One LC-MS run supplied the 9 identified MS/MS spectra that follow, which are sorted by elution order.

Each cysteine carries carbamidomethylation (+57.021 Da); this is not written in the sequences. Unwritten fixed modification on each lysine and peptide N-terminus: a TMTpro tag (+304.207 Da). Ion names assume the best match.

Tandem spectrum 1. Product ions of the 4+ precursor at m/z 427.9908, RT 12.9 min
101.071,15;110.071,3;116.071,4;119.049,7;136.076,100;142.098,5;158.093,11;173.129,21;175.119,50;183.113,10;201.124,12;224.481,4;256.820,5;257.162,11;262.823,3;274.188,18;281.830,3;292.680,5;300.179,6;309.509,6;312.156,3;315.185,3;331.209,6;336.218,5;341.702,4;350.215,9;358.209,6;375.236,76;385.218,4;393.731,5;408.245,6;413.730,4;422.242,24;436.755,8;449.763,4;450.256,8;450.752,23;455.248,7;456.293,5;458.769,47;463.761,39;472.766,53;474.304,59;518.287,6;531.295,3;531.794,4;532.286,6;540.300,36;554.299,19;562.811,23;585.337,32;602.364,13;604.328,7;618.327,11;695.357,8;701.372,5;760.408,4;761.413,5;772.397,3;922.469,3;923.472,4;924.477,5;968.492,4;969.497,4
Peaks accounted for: 175.119 [y1 +R], 274.188 [y2 +V], 375.236 [y3 +T], 474.304 [y4 +V], 602.364 [y5 +Q], 350.215 [b3^2 +RTH], 393.731 [b4^2 +S], 262.823 [b4^3], 422.242 [b5^2 +G], 281.830 [b5^3], 472.766 [b6^2 +T], 554.299 [b7^2 +Y], 618.327 [b8^2 +Q], 158.093 [y1-NH3], 257.162 [y2-NH3], 358.209 [y3-NH3], 456.293 [y4-H2O], 585.337 [y5-NH3], 292.680 [y5-H2O^2], 341.702 [b3-NH3^2], 385.218 [b4-NH3^2], 413.730 [b5-NH3^2], 463.761 [b6-H2O^2], 173.129 [VT-CO internal], 183.113 [VT-H2O internal], 201.124 [VT internal], 101.071 [immonium Q], 110.071 [immonium H], 136.076 [immonium Y]
Assignment: RTHSGTYQVTVR, 99%
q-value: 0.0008
Measured neutral mass: 1707.934 Da

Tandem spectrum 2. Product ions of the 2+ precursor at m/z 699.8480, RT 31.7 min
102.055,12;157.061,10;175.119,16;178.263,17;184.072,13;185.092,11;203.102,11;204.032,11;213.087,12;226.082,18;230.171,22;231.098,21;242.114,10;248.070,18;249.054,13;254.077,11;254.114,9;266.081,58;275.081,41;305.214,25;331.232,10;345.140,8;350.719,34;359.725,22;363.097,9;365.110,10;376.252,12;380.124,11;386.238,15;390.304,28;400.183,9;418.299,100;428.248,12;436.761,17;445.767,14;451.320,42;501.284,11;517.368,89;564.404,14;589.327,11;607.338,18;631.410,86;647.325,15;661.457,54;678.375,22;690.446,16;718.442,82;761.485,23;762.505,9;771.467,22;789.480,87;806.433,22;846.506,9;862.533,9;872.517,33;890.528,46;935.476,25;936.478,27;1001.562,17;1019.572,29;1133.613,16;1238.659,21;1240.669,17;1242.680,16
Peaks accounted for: 266.081 [y2 +CS], 380.124 [y3 +N], 418.299 [b1 +L], 517.368 [b2 +V], 631.410 [b3 +N], 718.442 [b4 +S], 789.480 [b5 +A], 890.528 [b6 +T], 1019.572 [b7 +E], 1133.613 [b8 +N], 248.070 [y2-H2O], 363.097 [y3-NH3], 771.467 [b5-H2O], 872.517 [b6-H2O], 1001.562 [b7-H2O], 390.304 [a1], 690.446 [a4], 761.485 [a5], 862.533 [a6], 203.102 [TE-CO internal], 213.087 [TE-H2O internal], 231.098 [TE internal], 275.081 [NC internal], 345.140 [TEN internal], 102.055 [immonium E], 305.214 [cleaved tag]
Assignment: LVNSATENCS, 99%
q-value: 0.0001
Measured neutral mass: 1397.681 Da

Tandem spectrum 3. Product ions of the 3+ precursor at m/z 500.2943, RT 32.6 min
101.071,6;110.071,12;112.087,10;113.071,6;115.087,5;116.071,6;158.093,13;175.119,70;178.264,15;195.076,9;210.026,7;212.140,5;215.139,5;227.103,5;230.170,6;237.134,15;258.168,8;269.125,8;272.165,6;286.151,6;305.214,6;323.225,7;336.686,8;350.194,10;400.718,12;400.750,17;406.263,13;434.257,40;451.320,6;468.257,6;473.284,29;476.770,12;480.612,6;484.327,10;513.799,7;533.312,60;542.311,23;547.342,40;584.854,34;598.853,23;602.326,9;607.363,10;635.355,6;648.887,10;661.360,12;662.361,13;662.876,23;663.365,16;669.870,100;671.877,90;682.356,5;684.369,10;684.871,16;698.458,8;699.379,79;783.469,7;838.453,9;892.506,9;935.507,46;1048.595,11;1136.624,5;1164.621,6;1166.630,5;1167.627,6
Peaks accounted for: 175.119 [y1 +R], 473.284 [y4 +GLQ], 602.326 [y5 +E], 699.379 [y6 +P], 350.194 [y6^2], 476.770 [y8^2 +PR], 533.312 [y9^2 +L], 434.257 [b1 +E], 547.342 [b2 +L], 400.750 [b4^2 +PR], 513.799 [b6^2 +PE], 542.311 [b7^2 +G], 598.853 [b8^2 +L], 662.876 [b9^2 +Q], 158.093 [y1-NH3], 286.151 [y2-NH3], 682.356 [y6-NH3], 838.453 [y7-NH3], 935.507 [y8-NH3], 468.257 [y8-NH3^2], 1048.595 [y9-NH3], 783.469 [b4-NH3], 406.263 [a1], 227.103 [PE internal], 101.071 [immonium Q], 112.087 [immonium R-NH3], 305.214 [cleaved tag]
Assignment: ELPRPEGLQR, 99%
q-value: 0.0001
Measured neutral mass: 1497.861 Da

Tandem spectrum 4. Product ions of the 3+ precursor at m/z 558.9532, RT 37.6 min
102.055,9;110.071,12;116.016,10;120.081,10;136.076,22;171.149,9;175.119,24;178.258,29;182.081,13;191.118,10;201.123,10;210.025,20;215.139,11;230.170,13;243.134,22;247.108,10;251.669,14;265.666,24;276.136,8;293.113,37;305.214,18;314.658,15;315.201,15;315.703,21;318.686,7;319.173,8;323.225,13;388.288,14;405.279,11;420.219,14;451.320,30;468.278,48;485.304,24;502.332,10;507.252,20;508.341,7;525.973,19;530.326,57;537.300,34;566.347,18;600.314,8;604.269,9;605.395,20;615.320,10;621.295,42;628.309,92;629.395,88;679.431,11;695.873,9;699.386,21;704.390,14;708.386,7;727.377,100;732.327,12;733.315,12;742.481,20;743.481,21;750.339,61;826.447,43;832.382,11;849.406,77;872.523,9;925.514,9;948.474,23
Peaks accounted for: 175.119 [y1 +R], 319.173 [y3 +GS], 420.219 [y4 +T], 507.252 [y5 +S], 621.295 [y6 +N], 750.339 [y7 +E], 849.406 [y8 +V], 948.474 [y9 +V], 468.278 [b1 +Y], 628.309 [b2 +C], 727.377 [b3 +V], 826.447 [b4 +V], 925.514 [b5 +V], 604.269 [y6-NH3], 732.327 [y7-H2O], 733.315 [y7-NH3], 832.382 [y8-NH3], 600.314 [a2], 699.386 [a3], 102.055 [immonium E], 136.076 [immonium Y], 305.214 [cleaved tag]
Assignment: YCVVVENSTGSR, 99%
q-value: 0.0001
Measured neutral mass: 1673.838 Da

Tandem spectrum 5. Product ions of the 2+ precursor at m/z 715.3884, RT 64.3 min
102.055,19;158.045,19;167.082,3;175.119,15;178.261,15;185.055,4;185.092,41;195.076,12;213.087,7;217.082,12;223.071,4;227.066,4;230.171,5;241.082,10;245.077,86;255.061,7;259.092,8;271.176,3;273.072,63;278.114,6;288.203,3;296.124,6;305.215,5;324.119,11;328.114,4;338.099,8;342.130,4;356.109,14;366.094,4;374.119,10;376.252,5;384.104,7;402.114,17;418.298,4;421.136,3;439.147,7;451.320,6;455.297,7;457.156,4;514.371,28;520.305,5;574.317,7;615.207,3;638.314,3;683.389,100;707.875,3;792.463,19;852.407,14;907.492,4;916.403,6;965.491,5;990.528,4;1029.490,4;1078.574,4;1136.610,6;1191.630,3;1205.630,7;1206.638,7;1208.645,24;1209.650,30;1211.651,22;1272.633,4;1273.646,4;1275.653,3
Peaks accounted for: 175.119 [y1 +R], 288.203 [y2 +L], 514.371 [y4 +LL], 792.463 [y6 +YD], 907.492 [y7 +D], 376.252 [b1 +A], 638.314 [b3 +M[Oxidation]D], 916.403 [b5 +YD], 1029.490 [b6 +L], 271.176 [y2-NH3], 990.528 [y8-CH4SO], 574.317 [b3-CH4SO], 852.407 [b5-CH4SO], 965.491 [b6-CH4SO], 1078.574 [b7-CH4SO], 683.389 [parent-CH4SO^2], 305.215 [cleaved tag]
Assignment: AM[Oxidation]DYDLLLR, 90%
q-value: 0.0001
Measured neutral mass: 1428.762 Da

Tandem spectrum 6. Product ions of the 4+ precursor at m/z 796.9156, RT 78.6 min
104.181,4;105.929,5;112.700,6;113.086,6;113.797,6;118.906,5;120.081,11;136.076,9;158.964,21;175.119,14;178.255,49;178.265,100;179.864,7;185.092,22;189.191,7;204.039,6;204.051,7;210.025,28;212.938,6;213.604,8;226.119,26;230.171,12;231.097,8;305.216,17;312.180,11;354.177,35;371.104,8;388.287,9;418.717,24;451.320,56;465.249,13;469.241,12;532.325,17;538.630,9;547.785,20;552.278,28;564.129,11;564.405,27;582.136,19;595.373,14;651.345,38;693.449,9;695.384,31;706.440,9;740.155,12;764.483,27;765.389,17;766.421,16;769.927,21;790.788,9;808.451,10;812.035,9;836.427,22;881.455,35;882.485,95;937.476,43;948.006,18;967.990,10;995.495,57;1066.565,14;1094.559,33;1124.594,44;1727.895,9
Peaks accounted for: 175.119 [y1 +R], 769.927 [y10^2], 882.485 [y12^2 +PQ], 948.006 [y13^2 +M], 1124.594 [y16^2 +PQQ], 465.249 [b1 +C], 552.278 [b2 +S], 651.345 [b3 +V], 765.389 [b4 +N], 836.427 [b5 +A], 937.476 [b6 +T], 354.177 [PQQ internal], 120.081 [immonium F], 305.216 [cleaved tag]
Assignment: CSVNATPQQMPQAEKEVENFLR, 90%
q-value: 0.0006
Measured neutral mass: 3183.633 Da

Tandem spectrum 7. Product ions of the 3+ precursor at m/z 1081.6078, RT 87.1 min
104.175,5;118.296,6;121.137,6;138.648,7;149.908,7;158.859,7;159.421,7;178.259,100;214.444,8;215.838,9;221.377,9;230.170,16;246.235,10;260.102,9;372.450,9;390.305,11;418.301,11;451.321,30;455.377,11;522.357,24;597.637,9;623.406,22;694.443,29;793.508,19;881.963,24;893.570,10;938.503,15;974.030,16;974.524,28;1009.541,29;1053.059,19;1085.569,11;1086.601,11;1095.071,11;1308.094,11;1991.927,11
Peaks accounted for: 451.321 [y1 +K], 522.357 [y2 +A], 623.406 [y3 +T], 694.443 [y4 +A], 793.508 [y5 +V], 418.301 [b1 +I], 881.963 [b12^2], 938.503 [b13^2 +I], 974.030 [b14^2 +A], 1009.541 [b15^2 +A], 1053.059 [b16^2 +S], 390.305 [a1], 974.524 [b14^2+i]
Assignment: ITQETIRQETEEIAASM[Oxidation]VVVATAK, 90%
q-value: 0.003
Measured neutral mass: 3241.802 Da

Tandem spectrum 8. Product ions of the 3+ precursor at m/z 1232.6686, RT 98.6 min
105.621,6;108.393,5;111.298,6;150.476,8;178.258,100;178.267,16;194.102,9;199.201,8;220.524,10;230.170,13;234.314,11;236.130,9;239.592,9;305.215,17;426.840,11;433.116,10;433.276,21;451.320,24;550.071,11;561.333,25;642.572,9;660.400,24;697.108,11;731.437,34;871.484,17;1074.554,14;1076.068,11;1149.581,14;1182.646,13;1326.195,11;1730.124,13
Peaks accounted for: 451.320 [y1 +K], 871.484 [y4 +YQE], 1149.581 [y6 +YD], 433.276 [b1 +Q], 561.333 [b2 +Q], 660.400 [b3 +V], 731.437 [b4 +A], 1074.554 [b7 +PMD], 1076.068 [b14^2], 305.215 [cleaved tag]
Assignment: QQVAPMDDETGKELVLALYDYQEK, 90%
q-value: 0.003
Measured neutral mass: 3694.984 Da

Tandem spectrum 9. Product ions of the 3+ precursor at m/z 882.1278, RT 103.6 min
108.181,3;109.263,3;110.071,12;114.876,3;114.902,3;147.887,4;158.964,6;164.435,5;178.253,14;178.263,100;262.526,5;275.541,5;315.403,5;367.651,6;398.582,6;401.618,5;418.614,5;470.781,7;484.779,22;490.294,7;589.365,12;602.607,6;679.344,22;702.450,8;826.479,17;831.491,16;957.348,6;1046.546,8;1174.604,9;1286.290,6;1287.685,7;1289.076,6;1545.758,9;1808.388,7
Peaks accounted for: 1046.546 [y9], 1174.604 [y10 +Q], 1287.685 [y11 +L], 1545.758 [y13 +EE], 490.294 [b2 +NA], 589.365 [b3 +V], 702.450 [b4 +L], 831.491 [b5 +E], 484.779 [b6^2 +H], 679.344 [b9^2 +MEE], 110.071 [immonium H]
Assignment: NAVLEHMEELQEQVATLTER, 90%
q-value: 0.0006
Measured neutral mass: 2643.362 Da

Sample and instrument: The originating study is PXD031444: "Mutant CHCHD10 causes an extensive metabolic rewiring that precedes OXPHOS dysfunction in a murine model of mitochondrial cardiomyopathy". Origin (species): Mus musculus. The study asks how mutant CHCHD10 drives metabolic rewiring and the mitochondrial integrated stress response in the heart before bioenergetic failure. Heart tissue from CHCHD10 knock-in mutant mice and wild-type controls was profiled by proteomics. Sample conditions: material: heart. Peptides were generated by digestion with trypsin. Spectra were acquired by HCD fragmentation; the instrument was Orbitrap Fusion Lumos.